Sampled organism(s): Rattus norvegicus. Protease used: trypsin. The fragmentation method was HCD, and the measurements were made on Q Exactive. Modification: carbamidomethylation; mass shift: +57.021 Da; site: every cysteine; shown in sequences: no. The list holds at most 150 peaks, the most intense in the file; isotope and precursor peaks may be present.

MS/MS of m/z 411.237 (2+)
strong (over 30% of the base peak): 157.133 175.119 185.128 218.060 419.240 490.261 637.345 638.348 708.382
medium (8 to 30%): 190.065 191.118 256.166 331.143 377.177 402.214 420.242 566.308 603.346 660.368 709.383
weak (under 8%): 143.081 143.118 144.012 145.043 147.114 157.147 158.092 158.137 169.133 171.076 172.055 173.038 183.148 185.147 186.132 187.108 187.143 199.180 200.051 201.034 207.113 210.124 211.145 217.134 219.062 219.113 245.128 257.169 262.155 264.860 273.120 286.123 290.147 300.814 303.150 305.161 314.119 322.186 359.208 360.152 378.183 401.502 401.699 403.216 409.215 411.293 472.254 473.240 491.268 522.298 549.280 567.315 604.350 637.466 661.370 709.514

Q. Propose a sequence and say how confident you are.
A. LAAFPFR
Confidence: 0.99
Also possible: none

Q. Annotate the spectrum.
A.
int AA: 143.08
a2: 157.13
y1-17: 158.09
a2 isotope: 158.14
y1: 175.12
b2: 185.13
b2 isotope: 186.13
int AF-28: 191.12
int FP-28: 217.13
int AF: 219.11
int FP: 245.13
b3: 256.17
b3 isotope: 257.17
int AAF: 290.15
y2-17: 305.16
y2: 322.19
y3-17: 402.21
y3-17 isotope: 403.22
y3: 419.24
y3 isotope: 420.24
y4-17: 549.28
y4: 566.31
y4 isotope: 567.32
y5: 637.35
y5 isotope: 638.35
y6: 708.38
y6 isotope: 709.38

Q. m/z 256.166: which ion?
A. It is b3 at m/z 256.166: the first 3 residues (LAA), charge 1+.

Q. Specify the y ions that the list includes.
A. y1, y2, y3, y4, y5 and y6.

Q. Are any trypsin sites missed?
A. Count: 0.